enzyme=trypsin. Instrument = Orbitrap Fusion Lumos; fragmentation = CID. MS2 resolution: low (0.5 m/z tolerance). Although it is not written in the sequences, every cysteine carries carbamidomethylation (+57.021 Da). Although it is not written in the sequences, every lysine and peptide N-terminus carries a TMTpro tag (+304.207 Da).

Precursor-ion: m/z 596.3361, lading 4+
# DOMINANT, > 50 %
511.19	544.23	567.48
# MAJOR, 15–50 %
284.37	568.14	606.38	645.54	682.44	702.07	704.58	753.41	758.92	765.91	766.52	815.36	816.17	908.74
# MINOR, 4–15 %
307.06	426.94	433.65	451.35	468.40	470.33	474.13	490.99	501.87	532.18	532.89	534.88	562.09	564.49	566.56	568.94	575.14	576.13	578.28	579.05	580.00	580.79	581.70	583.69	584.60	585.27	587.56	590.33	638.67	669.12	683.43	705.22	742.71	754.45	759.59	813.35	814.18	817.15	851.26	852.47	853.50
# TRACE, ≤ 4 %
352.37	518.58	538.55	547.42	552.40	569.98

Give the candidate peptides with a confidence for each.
{"AHLRPPSPEIQVADPPTPR": "firm, 99%"}

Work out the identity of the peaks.
470.33 y4; 567.48 y5; 284.37 y5 2+; 682.44 y6; 753.41 y7; 852.47 y8; 490.99 y9 2+; 547.42 y10 2+; 645.54 b9 2+; 702.07 b10 2+; 765.91 b11 2+; 511.19 b11 3+; 544.23 b12 3+; 851.26 b13 2+; 568.14 b13 3+; 908.74 b14 2+; 606.38 b14 3+; 638.67 b15 3+; 683.43 y6 iso1; 754.45 y7 iso1; 853.50 y8 iso1

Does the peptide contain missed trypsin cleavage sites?
Count: 0.

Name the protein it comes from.
Guanine nucleotide-binding protein G(s) subunit alpha isoforms XLas (Gnas, Q63803), residues 630 to 648; it is shared, with other genes numbering 1.

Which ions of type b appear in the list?
b9, b10, b11, b12, b13, b14 and b15.

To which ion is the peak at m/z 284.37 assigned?
The signal at m/z 284.37 corresponds to y5 2+, namely the last 5 residues (PPTPR), charge 2+.